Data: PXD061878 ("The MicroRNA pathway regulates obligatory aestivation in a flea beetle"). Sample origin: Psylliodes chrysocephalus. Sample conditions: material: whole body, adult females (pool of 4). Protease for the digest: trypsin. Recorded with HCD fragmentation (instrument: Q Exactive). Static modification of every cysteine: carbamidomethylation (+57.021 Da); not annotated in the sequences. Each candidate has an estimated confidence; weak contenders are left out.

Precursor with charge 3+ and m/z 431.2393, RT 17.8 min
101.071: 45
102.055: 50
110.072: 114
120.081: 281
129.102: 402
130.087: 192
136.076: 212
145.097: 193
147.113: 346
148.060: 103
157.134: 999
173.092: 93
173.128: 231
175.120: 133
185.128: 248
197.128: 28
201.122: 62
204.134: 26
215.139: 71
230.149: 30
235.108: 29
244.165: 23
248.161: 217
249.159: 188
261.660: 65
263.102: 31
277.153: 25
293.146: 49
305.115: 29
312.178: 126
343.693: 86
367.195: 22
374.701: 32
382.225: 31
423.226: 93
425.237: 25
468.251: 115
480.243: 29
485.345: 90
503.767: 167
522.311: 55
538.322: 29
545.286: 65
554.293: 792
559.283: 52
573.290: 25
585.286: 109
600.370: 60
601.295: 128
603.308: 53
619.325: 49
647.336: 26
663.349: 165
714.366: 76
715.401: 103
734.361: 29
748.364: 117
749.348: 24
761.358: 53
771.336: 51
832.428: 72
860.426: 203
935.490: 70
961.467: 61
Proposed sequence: AITAGDRPYVTK
Certainty: 99%
Mods: none
Calculated monoisotopic mass: 1290.6932 Da
Share of listed intensity explained: 59%
Backbone bonds with an ion: 6 of 11
Protein: Spectrin alpha chain (PSYICH_LOCUS6512, A0A9P0G8J2)
Residues: 2357-2368
Organism: Psylliodes chrysocephalus
What each peak is: y1-H2O 129.102 | y1-NH3 130.087 | immonium Y 136.076 | internal-TA-CO 145.097 | y1 147.113 | a2 157.134 | internal-TA 173.092 | internal-VT-CO 173.128 | b2 185.128 | internal-IT-H2O 197.128 | internal-VT 201.122 | internal-IT 215.139 | y2-H2O 230.149 | y2 248.161 | y6++ 382.225 | prec-H2O+++ 425.237 | y8++ 468.251 | y9++ 503.767 | y10-H2O++ 545.286 | y10++ 554.293 | y8 935.490